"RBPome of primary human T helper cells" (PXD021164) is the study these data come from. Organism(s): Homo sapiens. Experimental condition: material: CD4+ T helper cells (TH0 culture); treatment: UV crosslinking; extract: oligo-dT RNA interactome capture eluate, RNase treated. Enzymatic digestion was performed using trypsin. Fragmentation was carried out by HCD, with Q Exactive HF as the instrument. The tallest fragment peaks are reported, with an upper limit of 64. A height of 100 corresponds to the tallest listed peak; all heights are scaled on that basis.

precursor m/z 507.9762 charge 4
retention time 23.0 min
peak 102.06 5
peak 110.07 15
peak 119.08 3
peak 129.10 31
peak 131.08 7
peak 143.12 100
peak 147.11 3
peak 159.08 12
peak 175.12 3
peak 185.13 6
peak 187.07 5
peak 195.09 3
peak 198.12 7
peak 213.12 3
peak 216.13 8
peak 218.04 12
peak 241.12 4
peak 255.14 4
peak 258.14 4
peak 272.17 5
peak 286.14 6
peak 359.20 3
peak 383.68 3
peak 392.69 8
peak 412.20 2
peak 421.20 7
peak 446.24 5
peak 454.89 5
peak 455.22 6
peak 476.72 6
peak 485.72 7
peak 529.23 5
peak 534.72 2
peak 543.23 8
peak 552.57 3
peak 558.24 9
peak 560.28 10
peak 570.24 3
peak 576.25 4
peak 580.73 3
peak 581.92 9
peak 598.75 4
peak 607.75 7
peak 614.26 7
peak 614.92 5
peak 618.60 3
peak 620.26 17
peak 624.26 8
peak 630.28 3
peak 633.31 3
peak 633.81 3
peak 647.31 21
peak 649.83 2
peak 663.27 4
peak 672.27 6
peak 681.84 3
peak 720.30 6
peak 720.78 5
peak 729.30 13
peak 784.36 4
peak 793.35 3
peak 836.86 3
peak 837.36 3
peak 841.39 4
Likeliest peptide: [+57.0215]-IDASKNEEDEGHSNSSPR (confidence 0.70) / ID[+57.0215]ASKNEEDEGHSNSSPR (confidence 0.20)
Same sequence; the site is what is uncertain.
From protein: Heterogeneous nuclear ribonucleoprotein D0 (HNRNPD, Q14103) | Protein positions: 68-85 | Species: Homo sapiens | Measured neutral mass: 2027.876 Da
Fragment matches (best match): {"175.12": "y(1)", "272.17": "y(2)", "359.20": "y(3)", "446.24": "y(4)", "560.28": "y(5)", "647.31": "y(6)", "392.69": "y(7)²⁺", "841.39": "y(8)", "421.20": "y(8)²⁺", "485.72": "y(9)²⁺", "543.23": "y(10)²⁺", "607.75": "y(11)²⁺", "672.27": "y(12)²⁺", "729.30": "y(13)²⁺", "793.35": "y(14)²⁺", "529.23": "y(14)³⁺", "836.86": "y(15)²⁺", "558.24": "y(15)³⁺", "581.92": "y(16)³⁺", "620.26": "y(17)³⁺", "286.14": "b(2)", "255.14": "y(2)-NH3", "383.68": "y(7)-H2O²⁺", "412.20": "y(8)-H2O²⁺", "476.72": "y(9)-H2O²⁺", "534.72": "y(10)-NH3²⁺", "598.75": "y(11)-H2O²⁺", "663.27": "y(12)-H2O²⁺", "720.30": "y(13)-H2O²⁺", "720.78": "y(13)-NH3²⁺", "614.26": "b(11)-H2O²⁺", "143.12": "a(1)", "258.14": "a(2)", "131.08": "int AS-CO", "159.08": "int AS", "187.07": "int DA", "195.09": "int GH", "198.12": "int SK-H2O", "216.13": "int SK", "102.06": "E immonium", "110.07": "H immonium", "837.36": "y(15)²⁺ 13C"}